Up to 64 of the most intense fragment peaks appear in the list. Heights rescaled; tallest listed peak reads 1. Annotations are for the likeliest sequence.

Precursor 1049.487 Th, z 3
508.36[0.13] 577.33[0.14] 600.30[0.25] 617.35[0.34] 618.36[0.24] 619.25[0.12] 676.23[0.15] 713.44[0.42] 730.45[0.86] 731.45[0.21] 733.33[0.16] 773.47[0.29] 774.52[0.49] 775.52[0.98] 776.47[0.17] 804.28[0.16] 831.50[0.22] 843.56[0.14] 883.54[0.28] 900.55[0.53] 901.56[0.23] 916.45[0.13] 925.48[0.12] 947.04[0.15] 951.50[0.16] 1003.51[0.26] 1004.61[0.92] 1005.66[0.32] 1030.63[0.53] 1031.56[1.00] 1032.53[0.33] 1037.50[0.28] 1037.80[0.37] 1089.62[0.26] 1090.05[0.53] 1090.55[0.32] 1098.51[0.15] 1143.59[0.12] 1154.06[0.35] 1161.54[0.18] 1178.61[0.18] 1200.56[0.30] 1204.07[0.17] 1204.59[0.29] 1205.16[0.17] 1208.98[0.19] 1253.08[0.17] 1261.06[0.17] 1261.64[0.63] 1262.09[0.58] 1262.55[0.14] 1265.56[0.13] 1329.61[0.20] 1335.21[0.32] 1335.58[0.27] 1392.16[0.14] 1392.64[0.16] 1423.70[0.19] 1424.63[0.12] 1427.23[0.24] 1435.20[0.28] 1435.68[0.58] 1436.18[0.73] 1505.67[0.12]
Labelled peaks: nothing assigned
Peptide: unidentified

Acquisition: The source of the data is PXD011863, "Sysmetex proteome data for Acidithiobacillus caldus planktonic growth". In terms of species, the sample is from Acidithiobacillus caldus. Sample conditions: material: planktonic cells. Proteolysis was carried out with trypsin. Spectra were acquired on LTQ Orbitrap Elite. Low-resolution MS/MS; allow 0.5 m/z on fragment masses.